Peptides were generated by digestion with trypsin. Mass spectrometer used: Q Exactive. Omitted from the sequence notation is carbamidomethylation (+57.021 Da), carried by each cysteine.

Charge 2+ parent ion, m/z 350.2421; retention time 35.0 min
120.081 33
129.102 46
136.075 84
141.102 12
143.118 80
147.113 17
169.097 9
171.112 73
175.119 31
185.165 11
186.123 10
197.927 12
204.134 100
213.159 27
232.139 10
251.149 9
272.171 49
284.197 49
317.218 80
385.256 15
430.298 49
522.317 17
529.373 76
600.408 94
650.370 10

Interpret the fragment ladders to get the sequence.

Precursor neutral mass is 698.470 Da (m/z 350.2421, charge state 2+).

In the y series, reading runs from the C-terminus and begins at water plus a proton (19.018):
y1 147.113: +128.095 = K
y2 204.134: +57.021 = G
y3 317.218: +113.084 = L/I
y4 430.298: +113.080 = L/I
y5 529.373: +99.075 = V
y6 600.408: +71.035 = A
How far from the last y ion to MH+? 99.07 = V

The match is VAVLLGK (calculated mass 698.469 Da). Caveat: nothing in these steps tells L from I.

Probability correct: 99%
Ion assignments: 129.102 y1-18, 143.118 a2, 147.113 y1, 171.112 b2, 185.165 int. VL-28, 186.123 y2-18, 204.134 y2, 213.159 int. VL, 284.197 int. AVL, 317.218 y3, 430.298 y4, 529.373 y5, 600.408 y6